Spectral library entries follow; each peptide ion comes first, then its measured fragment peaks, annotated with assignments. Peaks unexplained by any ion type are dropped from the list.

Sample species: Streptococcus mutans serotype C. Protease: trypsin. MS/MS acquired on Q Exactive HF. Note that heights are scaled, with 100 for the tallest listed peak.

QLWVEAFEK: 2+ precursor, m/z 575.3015
84.045	19	imm E-H2O
84.081	19	imm K-NH3
86.097	53	imm L/I
101.071	13	a1
102.055	8	imm E
120.081	25	imm F
129.102	21	y1-H2O
130.086	17	y1-NH3
147.112	26	y1
159.091	100	imm W
214.154	56	a2
224.139	37	b2-H2O
242.150	13	b2
258.145	16	y2-H2O
276.154	21	y2
300.153	10	internal-VEA
348.153	10	internal-EAF
410.218	10	b3-H2O
411.201	26	b3-NH3
415.196	8	internal-WVE
423.222	25	y3
446.214	9	y7-NH3++
486.234	8	internal-WVEA
494.260	37	y4
566.293	18	p-H2O++
605.293	21	y5-H2O
623.302	58	y5
638.327	13	b5-H2O
709.364	17	b6-H2O
722.370	58	y6
908.449	52	y7
Reliability: very high

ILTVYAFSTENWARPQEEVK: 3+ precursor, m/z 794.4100
173.129	49	internal-TV-CO
199.180	100	a2
201.124	27	internal-TV
207.113	13	internal-YA-CO
215.138	8	internal-LT
226.119	8	internal-PQ
227.175	72	b2
235.108	23	internal-YA
246.181	31	y2
263.139	12	internal-VY
310.212	63	b3-H2O
328.224	37	b3
364.187	14	internal-TVY
504.262	8	y4
729.380	31	y6
787.384	31	y13++
860.915	34	y14++
861.417	50	y14++ isotope
885.469	12	y7
896.438	36	y15++
956.508	13	y8
977.966	48	y16++
1078.030	9	y18++
1142.576	11	y9
1256.627	27	y10
1385.665	12	y11
1486.724	11	y12
1573.745	33	y13
1720.818	12	y14
Reliability: very high